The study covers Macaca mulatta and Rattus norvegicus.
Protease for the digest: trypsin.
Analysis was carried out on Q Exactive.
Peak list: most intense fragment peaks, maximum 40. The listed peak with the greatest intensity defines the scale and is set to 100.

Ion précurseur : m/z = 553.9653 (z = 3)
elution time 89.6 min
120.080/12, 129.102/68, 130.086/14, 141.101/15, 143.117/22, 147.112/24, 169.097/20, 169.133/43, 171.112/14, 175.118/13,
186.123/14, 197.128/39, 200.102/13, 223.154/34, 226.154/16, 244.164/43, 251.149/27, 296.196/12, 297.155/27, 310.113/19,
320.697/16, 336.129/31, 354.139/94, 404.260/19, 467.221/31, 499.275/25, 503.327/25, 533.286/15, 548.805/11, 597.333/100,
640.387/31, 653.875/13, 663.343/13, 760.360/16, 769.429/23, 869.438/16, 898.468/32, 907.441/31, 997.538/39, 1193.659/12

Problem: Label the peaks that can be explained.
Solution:
- 404.260: y4
- 503.327: y5
- 640.387: y6
- 320.697: y6++
- 769.429: y7
- 898.468: y8
- 997.538: y9
- 499.275: y9++
- 548.805: y10++
- 1193.659: y11
- 597.333: y11++
- 653.875: y12++
- 354.139: b3
- 467.221: b4
- 663.343: b6
- 336.129: b3-H2O
- 169.133: int PV-CO
- 186.123: int GK
- 197.128: int PV
- 296.196: int PVV

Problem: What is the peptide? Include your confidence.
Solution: DTHIPVVEEHVTGKV - 0.90

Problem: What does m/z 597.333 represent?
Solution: m/z 597.333 is assigned as y11++, that is, the last 11 residues (PVVEEHVTGKV), charge 2+.

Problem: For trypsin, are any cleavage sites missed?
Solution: It contains 1, located after K14.

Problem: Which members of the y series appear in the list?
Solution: y4, y5, y6, y7, y8, y9, y10, y11 and y12.

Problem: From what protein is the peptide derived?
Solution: Microtubule-associated protein (EGK_04746, G7N8T0, Macaca mulatta), residues 393 to 407.